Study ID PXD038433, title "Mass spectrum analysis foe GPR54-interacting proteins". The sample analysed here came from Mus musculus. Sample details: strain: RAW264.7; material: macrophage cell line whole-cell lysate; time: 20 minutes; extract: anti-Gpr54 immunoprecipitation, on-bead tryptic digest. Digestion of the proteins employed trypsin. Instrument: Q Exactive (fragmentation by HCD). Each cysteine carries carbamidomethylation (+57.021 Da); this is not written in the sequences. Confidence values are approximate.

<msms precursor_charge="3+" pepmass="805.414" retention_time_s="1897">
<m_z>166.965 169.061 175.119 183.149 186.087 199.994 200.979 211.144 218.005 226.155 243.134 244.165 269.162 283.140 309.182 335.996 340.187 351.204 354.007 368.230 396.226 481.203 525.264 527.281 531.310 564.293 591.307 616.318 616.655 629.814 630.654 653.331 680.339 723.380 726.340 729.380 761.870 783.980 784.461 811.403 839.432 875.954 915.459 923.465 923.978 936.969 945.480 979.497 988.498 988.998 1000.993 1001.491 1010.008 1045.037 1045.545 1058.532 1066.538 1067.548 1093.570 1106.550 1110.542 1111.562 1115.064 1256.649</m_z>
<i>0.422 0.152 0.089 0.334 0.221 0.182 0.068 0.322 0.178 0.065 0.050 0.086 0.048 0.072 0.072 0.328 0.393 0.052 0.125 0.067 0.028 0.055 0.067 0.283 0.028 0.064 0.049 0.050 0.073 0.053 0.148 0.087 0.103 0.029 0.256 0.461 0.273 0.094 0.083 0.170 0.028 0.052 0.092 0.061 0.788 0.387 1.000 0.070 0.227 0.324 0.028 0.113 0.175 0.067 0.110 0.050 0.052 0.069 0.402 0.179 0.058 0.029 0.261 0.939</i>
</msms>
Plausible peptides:
- GQPLEPK(carb)VYTMGPPREELSSR [fairly confident, 85%]
Theoretical neutral mass: 2413.2060 Da; Explained intensity: 35%; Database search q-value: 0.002; Precursor neutral mass: 2413.220 Da; Order taken from the database: G1-Q2, P6-K7, G12-E16, E17-S20
What each peak is:
y16++	945.480
internal PLE	340.187
y16-NH3++	936.969
y13++	761.870
y19++	1115.064
b2	186.087
y19-NH3++	1106.550
y17++	1010.008
y14++	811.403
b2-NH3	169.061
y17-NH3++	1001.491
y12++	680.339
y1	175.119
b3	283.140
a4	368.230
b5	525.264
y10++	564.293
y11++	629.814
y18++	1066.538
y5	591.307
b4	396.226
b15-NH3++	839.432
y17-H2O++	1000.993